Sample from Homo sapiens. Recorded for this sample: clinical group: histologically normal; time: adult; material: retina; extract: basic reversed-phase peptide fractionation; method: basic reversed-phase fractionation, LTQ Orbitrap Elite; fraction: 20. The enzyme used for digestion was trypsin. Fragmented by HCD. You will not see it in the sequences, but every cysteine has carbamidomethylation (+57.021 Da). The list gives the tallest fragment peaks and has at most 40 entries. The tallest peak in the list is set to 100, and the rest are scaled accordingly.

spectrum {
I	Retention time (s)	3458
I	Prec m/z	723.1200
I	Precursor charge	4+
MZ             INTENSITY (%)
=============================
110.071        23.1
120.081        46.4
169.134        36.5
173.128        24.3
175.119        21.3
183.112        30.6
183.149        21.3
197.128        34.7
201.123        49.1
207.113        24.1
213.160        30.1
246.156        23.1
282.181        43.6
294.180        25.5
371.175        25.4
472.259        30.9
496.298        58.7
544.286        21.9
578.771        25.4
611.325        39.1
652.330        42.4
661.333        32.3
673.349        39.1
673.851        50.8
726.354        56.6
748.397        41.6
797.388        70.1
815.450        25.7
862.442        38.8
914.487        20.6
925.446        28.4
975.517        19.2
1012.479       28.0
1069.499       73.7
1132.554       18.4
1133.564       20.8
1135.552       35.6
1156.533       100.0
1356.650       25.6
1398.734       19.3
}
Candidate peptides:
1) ISVPPVRN(+0.98)LHQSGFSLSGSQADDHIAR	weak
2) ISVPPVRNLHQ(+0.98)SGFSLSGSQADDHIAR	very weak
Peak labels for the leading candidate: 110.071 (imm(H)), 120.081 (imm(F)), 169.134 (internal VP-CO), 173.128 (a2), 175.119 (y1), 183.112 (b2-H2O), 197.128 (internal VP), 201.123 (b2), 246.156 (y2), 282.181 (b3-H2O), 294.180 (internal VPP), 496.298 (y4), 578.771 (y11²⁺), 611.325 (y5), 726.354 (y6), 797.388 (y7), 925.446 (y8), 1012.479 (y9), 1069.499 (y10), 1156.533 (y11), 1356.650 (y13)